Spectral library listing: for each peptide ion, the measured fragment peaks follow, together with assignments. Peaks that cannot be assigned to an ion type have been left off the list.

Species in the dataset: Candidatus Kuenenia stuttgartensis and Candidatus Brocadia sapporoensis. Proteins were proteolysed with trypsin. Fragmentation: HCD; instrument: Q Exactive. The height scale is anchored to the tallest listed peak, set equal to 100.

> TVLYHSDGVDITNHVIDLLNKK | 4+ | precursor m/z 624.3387
129.102 25 y1-H2O+
130.086 5 y1-NH3+
136.075 8 immonium Y
147.112 5 y1+
173.128 100 a2+
183.112 2 b2-H2O+
199.180 2 internal LL-CO
201.123 20 b2+
209.139 2 internal HV-CO
215.138 2 internal IT
225.098 4 internal HS
227.175 2 internal LL
229.118 3 internal DI
237.134 2 internal HV
243.144 7 internal NK
252.108 2 internal NH
257.196 2 y2-H2O+
260.087 2 internal SDG
273.134 2 internal YH-CO
275.207 6 y2+
301.129 10 internal YH
340.124 3 internal HSD
342.201 2 internal IDL
353.156 3 internal TNH
372.223 3 y3-NH3+
389.250 6 y3+
414.212 11 internal LYH
501.244 2 internal LYHS
502.334 2 y4+
615.417 7 y5+
730.444 4 y6+
826.500 2 y7-NH3+
843.527 12 y7+
873.407 1 b8+
942.595 6 y8+
1079.653 2 y9+
1193.695 2 y10+
1294.744 2 y11+
Confidence: 99%

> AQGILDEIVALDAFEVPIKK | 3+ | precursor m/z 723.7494
157.134 10 internal AL-CO
169.134 8 internal VP-CO
171.113 16 internal GI
183.077 42 b2-NH3+
183.150 14 internal PI-CO
185.130 7 internal AL
186.088 11 internal QG
197.129 11 internal VP
200.104 58 b2+
201.124 15 internal LD-CO
211.145 15 internal PI
213.160 7 internal IV
215.140 9 internal EI-CO
229.119 28 internal LD
240.099 8 b3-NH3+
243.134 8 internal EI
245.077 22 internal DE
257.125 44 b3+
275.209 29 y2+
277.120 7 internal FE
284.198 10 y5-NH3++
300.156 12 internal ALD
339.241 29 internal PIK
358.162 45 internal LDE
399.227 10 internal GILD
457.231 9 internal DEIV
463.183 8 internal DAFE
471.247 12 internal ILDE
485.347 100 y4+
584.417 22 y5+
713.462 11 y6+
860.530 16 y7+
931.564 17 y8+
1046.592 27 y9+
1159.677 18 y10+
1230.716 30 y11+
1329.787 21 y12+
Confidence: 99%

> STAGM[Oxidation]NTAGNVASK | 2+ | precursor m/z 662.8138
129.103 28 y1-H2O+
130.087 21 y1-NH3+
147.113 28 y1+
161.093 30 a2+
171.077 100 b2-H2O+
173.093 8 internal TA
189.087 42 b2+
216.099 16 internal NT
216.134 10 y2-H2O+
234.145 55 y2+
242.115 32 b3-H2O+
262.087 13 internal M[Oxidation]N
271.140 15 internal GNV
276.103 17 internal AGM[Oxidation]
299.140 9 b4-H2O+
305.184 64 y3+
404.251 14 y4+
518.295 13 y5+
575.319 46 y6+
646.350 64 y7+
747.396 37 y8+
844.416 27 y9-NH3+
861.435 42 y9+
1008.470 13 y10+
1065.482 13 y11+
1072.539 11 y12-CH4SO+
Confidence: 99%

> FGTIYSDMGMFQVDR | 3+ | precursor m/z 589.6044
136.076 35 immonium Y
158.093 9 y1-NH3+
159.077 4 internal GT
161.075 6 internal MG-CO
175.120 86 y1+
177.103 6 a2+
187.145 13 internal TI-CO
189.070 7 internal MG
200.141 5 internal QV-CO
203.067 4 internal SD
205.098 14 b2+
215.139 5 internal TI
228.136 3 internal QV
249.161 6 internal IY-CO
250.136 7 y4-H2O++
273.120 13 y2-NH3+
276.135 28 internal FQ
277.157 4 internal IY
288.135 25 b3-H2O+
290.147 22 y2+
304.098 5 internal DMG
306.146 22 b3+
324.162 4 y5-NH3++
332.675 6 y5++
336.138 3 internal GMF
348.120 6 internal YSD-H2O
366.131 10 internal YSD
372.189 6 y3-NH3+
389.216 57 y3+
391.236 8 a4+
401.221 11 b4-H2O+
419.230 5 b4+
499.264 11 y4-H2O+
500.249 22 y4-NH3+
517.275 61 y4+
564.285 4 b5-H2O+
647.315 4 y5-NH3+
664.344 100 y5+
766.344 7 b7-H2O+
784.354 7 b7+
795.386 17 y6+
835.372 4 y7-NH3+
852.407 51 y7+
954.409 4 b9-H2O+
983.447 9 y8+
1098.474 4 y9+
Confidence: 99%